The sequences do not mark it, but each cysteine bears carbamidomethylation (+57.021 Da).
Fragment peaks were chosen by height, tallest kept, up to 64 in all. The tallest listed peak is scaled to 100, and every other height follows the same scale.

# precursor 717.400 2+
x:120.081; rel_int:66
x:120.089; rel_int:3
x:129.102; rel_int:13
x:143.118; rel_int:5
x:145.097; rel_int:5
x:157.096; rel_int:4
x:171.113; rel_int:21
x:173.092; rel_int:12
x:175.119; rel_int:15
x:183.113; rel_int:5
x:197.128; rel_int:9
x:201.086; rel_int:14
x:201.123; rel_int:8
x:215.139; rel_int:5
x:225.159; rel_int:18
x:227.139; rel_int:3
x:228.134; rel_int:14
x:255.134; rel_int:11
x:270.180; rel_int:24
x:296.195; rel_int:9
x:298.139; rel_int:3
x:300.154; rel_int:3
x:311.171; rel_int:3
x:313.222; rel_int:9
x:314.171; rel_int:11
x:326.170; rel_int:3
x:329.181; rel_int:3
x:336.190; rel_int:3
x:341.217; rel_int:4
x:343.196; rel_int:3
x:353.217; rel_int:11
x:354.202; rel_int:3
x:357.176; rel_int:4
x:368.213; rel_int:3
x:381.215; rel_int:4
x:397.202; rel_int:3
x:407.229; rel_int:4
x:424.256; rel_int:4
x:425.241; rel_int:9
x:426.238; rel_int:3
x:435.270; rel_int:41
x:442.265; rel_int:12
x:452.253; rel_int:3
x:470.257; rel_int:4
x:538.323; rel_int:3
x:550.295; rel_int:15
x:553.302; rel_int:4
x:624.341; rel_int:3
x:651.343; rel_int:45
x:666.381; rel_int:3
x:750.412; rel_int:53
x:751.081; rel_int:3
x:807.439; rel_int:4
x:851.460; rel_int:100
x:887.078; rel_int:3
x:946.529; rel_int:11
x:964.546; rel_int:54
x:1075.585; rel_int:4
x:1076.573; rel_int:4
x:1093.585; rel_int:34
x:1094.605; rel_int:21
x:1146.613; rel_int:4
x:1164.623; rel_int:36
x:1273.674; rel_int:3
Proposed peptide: LGVAELTVTDLFR, confident
Modified residues: none; Protein: Lysophosphatidylcholine acyltransferase 1 (LPCAT1, Q8NF37); Position in protein: 449-461; Species: Homo sapiens; Neutral mass: 1432.785 Da; Order not shown by the fragments: L1-G2, L11-F12
Labelled peaks: y1 175.119 | y3 435.270 | y4 550.295 | y5 651.343 | y6 750.412 | y7 851.460 | y7++ 426.238 | y8 964.546 | y9 1093.585 | y10 1164.623 | b2 171.113 | b3 270.180 | b4 341.217 | b5 470.257 | y8-H2O 946.529 | y9-H2O 1075.585 | y10-H2O 1146.613 | b5-H2O 452.253 | b7-H2O 666.381 | b11-H2O 1094.605 | a2 143.118 | a4 313.222 | a5 442.265 | int GV-CO 129.102 | int GV 157.096 | int AE-CO 173.092 | int TV-H2O 183.113 | int LT-H2O 197.128 | int AE 201.086 | int TV 201.123 | int LT 215.139 | int GVA 228.134 | int VAE 300.154 | int AEL 314.171 | int GVAE 357.176 | immonium F 120.081

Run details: The sample material stems from Homo sapiens. The fragments were produced by HCD.